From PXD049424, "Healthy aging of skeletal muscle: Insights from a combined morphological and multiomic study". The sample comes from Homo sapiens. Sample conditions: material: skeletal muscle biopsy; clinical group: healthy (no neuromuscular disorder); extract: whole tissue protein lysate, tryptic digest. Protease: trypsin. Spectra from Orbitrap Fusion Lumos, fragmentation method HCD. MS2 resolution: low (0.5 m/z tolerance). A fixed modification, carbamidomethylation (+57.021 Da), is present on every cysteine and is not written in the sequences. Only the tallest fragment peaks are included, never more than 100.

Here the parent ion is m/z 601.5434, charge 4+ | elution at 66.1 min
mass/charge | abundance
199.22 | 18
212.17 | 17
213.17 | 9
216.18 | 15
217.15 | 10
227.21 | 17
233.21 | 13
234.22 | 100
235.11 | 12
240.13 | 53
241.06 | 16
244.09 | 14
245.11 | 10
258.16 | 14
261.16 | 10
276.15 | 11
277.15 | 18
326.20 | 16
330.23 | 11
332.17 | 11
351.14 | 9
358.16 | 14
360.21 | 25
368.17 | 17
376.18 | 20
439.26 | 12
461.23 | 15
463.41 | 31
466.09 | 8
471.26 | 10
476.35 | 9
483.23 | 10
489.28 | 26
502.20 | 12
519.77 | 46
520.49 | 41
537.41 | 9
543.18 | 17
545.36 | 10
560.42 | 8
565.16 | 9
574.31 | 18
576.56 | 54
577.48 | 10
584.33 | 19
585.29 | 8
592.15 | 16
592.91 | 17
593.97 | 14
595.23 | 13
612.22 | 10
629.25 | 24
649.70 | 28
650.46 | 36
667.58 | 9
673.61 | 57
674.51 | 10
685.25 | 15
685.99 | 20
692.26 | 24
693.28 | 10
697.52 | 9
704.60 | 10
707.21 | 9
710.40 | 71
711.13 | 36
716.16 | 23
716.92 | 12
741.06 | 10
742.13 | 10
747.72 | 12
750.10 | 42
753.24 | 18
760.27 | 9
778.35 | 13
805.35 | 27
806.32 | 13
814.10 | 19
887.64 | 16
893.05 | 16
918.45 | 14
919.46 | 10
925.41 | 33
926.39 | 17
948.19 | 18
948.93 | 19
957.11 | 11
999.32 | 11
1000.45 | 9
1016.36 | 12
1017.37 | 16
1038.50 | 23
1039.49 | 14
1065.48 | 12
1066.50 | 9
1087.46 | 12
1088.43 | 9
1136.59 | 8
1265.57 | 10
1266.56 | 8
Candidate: EQQDEFKEAFLLFDRTGDSK (almost certain)
Formula: C106H159N27O37
Calculated mass: 2402.1390 Da
Precursor mass error: +2.3 ppm
Bond coverage: 12 of 19
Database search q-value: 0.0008
Species: Homo sapiens
Identified fragments: 234.22 (y2), 240.13 (b2-H2O), 258.16 (b2), 332.17 (y3-NH3 or y6^2+), 358.16 (a3), 368.17 (b3-H2O), 463.41 (y8^2+), 519.77 (y9^2+), 576.56 (y10^2+), 612.22 (b5-H2O), 673.61 (y17^3+), 685.25 (y12^2+), 750.10 (y13^2+), 760.27 (b6-NH3 or y7-H2O), 778.35 (y7), 814.10 (y14^2+), 887.64 (y15^2+), 925.41 (y8), 926.39 (y8 isotope), 948.93 (b15^2+), 1017.37 (b8-NH3), 1038.50 (y9), 1039.49 (y9 isotope), 1087.46 (b9-H2O), 1088.43 (b9-H2O isotope)